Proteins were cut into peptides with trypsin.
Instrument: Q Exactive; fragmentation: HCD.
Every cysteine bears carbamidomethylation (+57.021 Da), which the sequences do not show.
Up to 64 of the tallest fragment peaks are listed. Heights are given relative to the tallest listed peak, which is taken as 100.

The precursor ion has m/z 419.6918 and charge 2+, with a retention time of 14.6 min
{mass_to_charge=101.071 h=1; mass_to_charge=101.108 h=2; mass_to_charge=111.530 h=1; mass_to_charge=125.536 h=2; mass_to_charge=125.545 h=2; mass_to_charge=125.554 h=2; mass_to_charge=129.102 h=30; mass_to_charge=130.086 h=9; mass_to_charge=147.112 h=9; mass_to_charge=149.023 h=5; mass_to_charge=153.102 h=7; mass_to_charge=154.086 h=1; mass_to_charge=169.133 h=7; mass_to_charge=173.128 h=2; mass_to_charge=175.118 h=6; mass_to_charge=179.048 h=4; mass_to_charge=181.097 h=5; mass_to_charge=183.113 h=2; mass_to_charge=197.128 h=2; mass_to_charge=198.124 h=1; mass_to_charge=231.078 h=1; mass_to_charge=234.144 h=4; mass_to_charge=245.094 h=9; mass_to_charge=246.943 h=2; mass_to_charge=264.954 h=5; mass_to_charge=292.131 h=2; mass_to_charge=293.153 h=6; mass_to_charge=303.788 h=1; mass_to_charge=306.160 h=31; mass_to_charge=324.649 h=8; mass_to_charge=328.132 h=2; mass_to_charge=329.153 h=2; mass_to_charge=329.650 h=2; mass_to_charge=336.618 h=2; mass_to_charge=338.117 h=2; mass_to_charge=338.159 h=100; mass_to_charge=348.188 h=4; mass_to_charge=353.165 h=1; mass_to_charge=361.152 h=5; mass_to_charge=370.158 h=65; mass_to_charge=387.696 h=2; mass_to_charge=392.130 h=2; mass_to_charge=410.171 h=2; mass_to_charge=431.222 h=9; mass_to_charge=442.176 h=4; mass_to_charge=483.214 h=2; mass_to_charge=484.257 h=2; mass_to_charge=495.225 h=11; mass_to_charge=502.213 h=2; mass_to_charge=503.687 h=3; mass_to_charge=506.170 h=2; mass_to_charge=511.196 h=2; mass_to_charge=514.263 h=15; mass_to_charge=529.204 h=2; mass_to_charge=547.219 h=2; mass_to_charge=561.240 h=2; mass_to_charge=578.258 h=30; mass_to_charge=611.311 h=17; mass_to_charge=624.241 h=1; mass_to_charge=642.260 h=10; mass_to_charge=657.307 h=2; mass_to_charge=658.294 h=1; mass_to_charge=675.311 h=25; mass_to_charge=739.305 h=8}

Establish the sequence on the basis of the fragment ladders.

With m/z 419.6918 and charge 2+, the precursor has a neutral mass of 837.369 Da.

y ions, from the C-terminus, starting at water plus a proton (19.018):
y1 147.112: +128.094 = K
y2 234.144: +87.032 = S
y3 348.188: +114.044 = N
y4 495.225: +147.037 = M(+15.99)
y5 642.260: +147.035 = M(+15.99)
y6 739.305: +97.045 = P
The gap from the last y ion to the whole peptide (MH+) is 99.07, which corresponds to V

The matched sequence, VPM(ox)M(ox)NSK, has a theoretical mass of 837.372 Da.

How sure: 99%
What each peak is:
| m/z | ion |
|---|---|
| 101.11 | imm. K |
| 129.10 | y1-H2O |
| 130.09 | y1-NH3 |
| 147.11 | y1 |
| 169.13 | a2 |
| 197.13 | b2 |
| 234.14 | y2 |
| 338.16 | y6-CH4SO^2+ |
| 348.19 | y3 |
| 361.15 | y6-H2O^2+ |
| 370.16 | y6^2+ |
| 387.70 | precursor-CH4SO^2+ |
| 392.13 | internal-PM(ox)M(ox) |
| 431.22 | y4-CH4SO |
| 495.23 | y4 |
| 506.17 | internal-PM(ox)M(ox)N |
| 578.26 | y5-CH4SO |
| 624.24 | y5-H2O |
| 642.26 | y5 |
| 675.31 | y6-CH4SO |
| 739.31 | y6 |